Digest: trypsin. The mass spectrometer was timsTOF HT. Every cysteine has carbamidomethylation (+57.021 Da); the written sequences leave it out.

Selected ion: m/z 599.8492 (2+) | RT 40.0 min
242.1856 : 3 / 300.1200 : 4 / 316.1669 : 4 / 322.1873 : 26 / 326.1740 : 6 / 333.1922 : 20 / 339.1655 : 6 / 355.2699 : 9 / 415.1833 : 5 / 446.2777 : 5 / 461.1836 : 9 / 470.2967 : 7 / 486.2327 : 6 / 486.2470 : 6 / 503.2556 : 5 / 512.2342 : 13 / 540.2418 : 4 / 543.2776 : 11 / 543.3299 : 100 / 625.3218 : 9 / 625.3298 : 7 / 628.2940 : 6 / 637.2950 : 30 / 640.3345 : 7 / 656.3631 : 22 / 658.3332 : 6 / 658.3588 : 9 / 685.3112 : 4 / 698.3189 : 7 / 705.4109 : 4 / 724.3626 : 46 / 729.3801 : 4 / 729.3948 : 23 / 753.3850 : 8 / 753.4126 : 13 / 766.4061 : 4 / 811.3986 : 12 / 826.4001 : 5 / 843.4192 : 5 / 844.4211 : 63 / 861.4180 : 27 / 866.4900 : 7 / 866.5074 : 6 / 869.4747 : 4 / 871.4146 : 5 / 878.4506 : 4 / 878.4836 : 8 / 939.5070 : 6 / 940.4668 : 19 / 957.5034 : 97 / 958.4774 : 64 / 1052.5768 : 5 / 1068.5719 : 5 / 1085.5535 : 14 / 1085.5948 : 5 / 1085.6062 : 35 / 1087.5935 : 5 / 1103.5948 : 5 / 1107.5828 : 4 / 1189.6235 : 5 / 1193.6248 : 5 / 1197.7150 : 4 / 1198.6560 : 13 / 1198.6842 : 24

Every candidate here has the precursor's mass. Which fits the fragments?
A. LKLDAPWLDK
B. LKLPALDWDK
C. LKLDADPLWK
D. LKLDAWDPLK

Option C, LKLDADPLWK. Matches among the b and y ions: 9 for A, 6 for B, 15 for C and 10 for D.

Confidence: confident
Assigned peaks:
* 242.19 = b2
* 316.17 = y2-NH3
* 333.19 = y2
* 355.27 = b3
* 415.18 = internal LDAD
* 446.28 = y3
* 470.30 = b4
* 543.33 = y4
* 656.36 = b6
* 658.36 = y5
* 729.39 = y6
* 753.41 = b7
* 826.40 = y7-H2O
* 844.42 = y7
* 866.49 = b8
* 940.47 = y8-NH3
* 957.50 = y8
* 1052.58 = b9
* 1068.57 = y9-NH3
* 1085.59 = y9
* 1198.68 = prec